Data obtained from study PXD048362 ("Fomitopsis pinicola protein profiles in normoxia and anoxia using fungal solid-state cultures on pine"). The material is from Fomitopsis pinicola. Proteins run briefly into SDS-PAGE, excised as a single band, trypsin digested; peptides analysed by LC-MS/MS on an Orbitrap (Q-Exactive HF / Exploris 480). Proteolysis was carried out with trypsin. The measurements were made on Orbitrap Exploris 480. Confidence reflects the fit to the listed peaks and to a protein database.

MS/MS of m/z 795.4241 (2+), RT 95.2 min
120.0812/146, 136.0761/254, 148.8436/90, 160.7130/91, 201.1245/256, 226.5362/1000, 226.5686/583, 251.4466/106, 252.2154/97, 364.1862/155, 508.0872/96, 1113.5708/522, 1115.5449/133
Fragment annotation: immonium Y at 136.0761, b2 at 201.1245, b3 at 364.1862, y9 at 1113.5708
Shortlist:
1) TVYIPMSYLYALR (65%)
2) TVYIPMSYLYAIR (20%)
I/L variants: identical fragment masses.
Neutral mass: 1588.834 Da